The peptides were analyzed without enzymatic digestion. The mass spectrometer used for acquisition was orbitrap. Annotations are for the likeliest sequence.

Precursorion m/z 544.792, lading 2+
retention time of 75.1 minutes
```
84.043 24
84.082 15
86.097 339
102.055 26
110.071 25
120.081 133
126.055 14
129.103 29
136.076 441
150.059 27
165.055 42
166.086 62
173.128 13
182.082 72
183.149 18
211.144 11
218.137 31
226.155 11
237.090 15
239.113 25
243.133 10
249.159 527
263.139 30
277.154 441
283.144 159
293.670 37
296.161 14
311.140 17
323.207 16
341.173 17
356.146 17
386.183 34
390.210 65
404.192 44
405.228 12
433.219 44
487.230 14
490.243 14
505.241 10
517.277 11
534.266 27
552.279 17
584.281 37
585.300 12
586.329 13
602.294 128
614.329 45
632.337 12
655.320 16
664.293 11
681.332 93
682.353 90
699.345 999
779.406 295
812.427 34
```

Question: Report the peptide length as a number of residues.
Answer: A total of 9 residues.

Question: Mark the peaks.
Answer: immonium L/I = 86.097; immonium H = 110.071; immonium F = 120.081; immonium Y = 136.076; y_1 = 166.086; int IP-CO = 183.149; int IP = 211.144; int TH = 239.113; a_2 = 249.159; b_2 = 277.154; int PPT = 296.161; y_6-H2O²⁺ = 341.173; y_3-H2O = 386.183; y_3 = 404.192; int PPTH = 433.219; y_4-H2O = 487.230; y_4 = 505.241; int PPTHT = 534.266; y_5-H2O = 584.281; y_5 = 602.294; y_6-H2O = 681.332; y_6 = 699.345; y_7 = 812.427

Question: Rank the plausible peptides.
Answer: LYIPPTHTF
Probability: 99%

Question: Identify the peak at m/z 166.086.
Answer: What appears at m/z 166.086 is y_1, namely the last residue (F), charge 1+.

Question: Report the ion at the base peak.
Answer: Peak m/z 699.345 -> y_6: the last 6 residues (PPTHTF), charge 1+.

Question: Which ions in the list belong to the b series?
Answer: b2.